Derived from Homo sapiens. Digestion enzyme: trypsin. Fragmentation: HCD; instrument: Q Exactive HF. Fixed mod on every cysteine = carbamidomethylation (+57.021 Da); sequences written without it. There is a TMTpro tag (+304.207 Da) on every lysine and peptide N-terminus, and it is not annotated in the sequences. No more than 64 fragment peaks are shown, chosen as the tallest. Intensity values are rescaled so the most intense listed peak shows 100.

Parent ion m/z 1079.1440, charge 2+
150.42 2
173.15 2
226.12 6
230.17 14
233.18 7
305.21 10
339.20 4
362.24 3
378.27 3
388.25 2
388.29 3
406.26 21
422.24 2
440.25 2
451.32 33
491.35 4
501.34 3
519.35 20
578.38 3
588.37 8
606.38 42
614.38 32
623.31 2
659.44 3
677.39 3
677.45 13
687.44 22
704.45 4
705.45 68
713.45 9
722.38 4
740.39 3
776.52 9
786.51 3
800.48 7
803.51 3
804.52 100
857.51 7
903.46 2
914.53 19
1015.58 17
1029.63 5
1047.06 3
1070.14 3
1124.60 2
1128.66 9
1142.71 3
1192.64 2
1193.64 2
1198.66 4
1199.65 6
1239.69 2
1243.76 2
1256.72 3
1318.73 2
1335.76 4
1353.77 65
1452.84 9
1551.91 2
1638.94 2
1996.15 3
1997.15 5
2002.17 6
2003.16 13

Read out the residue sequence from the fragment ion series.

Precursor neutral mass is 2156.273 Da (m/z 1079.1440, charge state 2+).

Beginning at water plus a proton (19.018), read the y ions from the C-terminus:
y1 451.32: +432.30 = K(+304.21)
y2 614.38: +163.06 = Y
y3 713.45: +99.07 = V
y4 800.48: +87.03 = S
y5 857.51: +57.03 = G
y6 914.53: +57.02 = G
y7 1015.58: +101.05 = T
y8 1128.66: +113.08 = L/I
y9 1256.72: +128.06 = Q
y10 1353.77: +97.05 = P
y11 1452.84: +99.07 = V
y12 1551.91: +99.07 = V
y13 1638.94: +87.03 = S
Last y -> MH+ (whole peptide): 518.34 = a gap that could be L/I + T, after taking off the terminal +304.21

b series read N-terminus first; origin at a proton (1.007):
b1 406.26: +405.25 = T with the terminal +304.21
b2 519.35: +113.09 = L/I
b3 606.38: +87.03 = S
b4 705.45: +99.07 = V
b5 804.52: +99.07 = V
b7 1029.63: +225.11 = a gap that could be P + Q
b8 1142.71: +113.08 = L/I
b9 1243.76: +101.05 = T

The peptide assignment is TLSVVPQLTGGSVYK, for which the calculated mass is 2156.270 Da. Caveat: nothing in these steps tells L from I.

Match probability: 99%
Matched peaks: 226.12 is int(PQ), 305.21 is cleaved tag, 339.20 is int(PQL), 378.27 is a1, 406.26 is b1, 440.25 is int(PQLT), 451.32 is y1, 491.35 is a2, 501.34 is b2-H2O, 519.35 is b2, 578.38 is a3, 588.37 is b3-H2O, 606.38 is b3, 614.38 is y2, 677.39 is y10++, 677.45 is a4, 687.44 is b4-H2O, 705.45 is b4, 713.45 is y3, 776.52 is a5, 786.51 is b5-H2O, 800.48 is y4, 804.52 is b5, 857.51 is y5, 914.53 is y6, 1015.58 is y7, 1029.63 is b7, 1070.14 is precursor-H2O++, 1128.66 is y8, 1142.71 is b8, 1239.69 is y9-NH3, 1243.76 is b9, 1256.72 is y9, 1335.76 is y10-H2O, 1353.77 is y10, 1452.84 is y11, 1551.91 is y12, 1638.94 is y13